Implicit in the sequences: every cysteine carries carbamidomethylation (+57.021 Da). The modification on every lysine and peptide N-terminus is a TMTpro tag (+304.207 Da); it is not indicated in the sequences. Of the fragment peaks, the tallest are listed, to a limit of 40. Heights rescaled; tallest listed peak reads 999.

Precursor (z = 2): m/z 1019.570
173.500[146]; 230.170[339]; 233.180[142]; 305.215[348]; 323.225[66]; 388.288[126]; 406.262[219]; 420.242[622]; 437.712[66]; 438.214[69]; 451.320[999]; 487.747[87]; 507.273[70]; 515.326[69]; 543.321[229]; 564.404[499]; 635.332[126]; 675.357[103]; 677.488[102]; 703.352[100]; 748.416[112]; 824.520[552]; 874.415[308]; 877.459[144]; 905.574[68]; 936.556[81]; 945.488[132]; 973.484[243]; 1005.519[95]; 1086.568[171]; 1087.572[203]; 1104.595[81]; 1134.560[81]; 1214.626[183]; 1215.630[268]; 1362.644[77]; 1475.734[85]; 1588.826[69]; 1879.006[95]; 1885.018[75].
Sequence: THCGNVLQPYLK, almost certain, 99%
Calculated mass: 2037.1327 Da | Share of listed intensity explained: 62% | Backbone bonds with an ion: 9 of 11 | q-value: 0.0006 | Protein: Phytanoyl-CoA hydroxylase-interacting protein (Phyhip, Q568Z9) | Species: Rattus norvegicus | Measured neutral mass: 2037.125 Da | Order not fixed by the main ion series: G4-N5, P9-Y10
Fragment ions:
173.500[146] unassigned; 230.170[339] unassigned; 233.180[142] unassigned; 305.215[348] whole tag; 323.225[66] unassigned; 388.288[126] unassigned; 406.262[219] b1+; 420.242[622] unassigned; 437.712[66] unassigned; 438.214[69] unassigned; 451.320[999] y1+; 487.747[87] unassigned; 507.273[70] unassigned; 515.326[69] a2+; 543.321[229] b2+; 564.404[499] y2+; 635.332[126] unassigned; 675.357[103] a3+; 677.488[102] unassigned; 703.352[100] b3+; 748.416[112] y10++; 824.520[552] y4+; 874.415[308] b5+; 877.459[144] unassigned; 905.574[68] unassigned; 936.556[81] unassigned; 945.488[132] a6+; 973.484[243] b6+; 1005.519[95] unassigned; 1086.568[171] b7+; 1087.572[203] b7+ isotope; 1104.595[81] unassigned; 1134.560[81] unassigned; 1214.626[183] b8+; 1215.630[268] b8+ isotope; 1362.644[77] unassigned; 1475.734[85] unassigned; 1588.826[69] unassigned; 1879.006[95] unassigned; 1885.018[75] unassigned.

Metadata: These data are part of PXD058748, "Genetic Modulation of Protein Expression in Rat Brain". The analysed material came from Rattus norvegicus. Sample conditions: material: whole brain. Enzymatic digestion was performed using trypsin. Note that the data were acquired on Orbitrap Fusion with HCD fragmentation.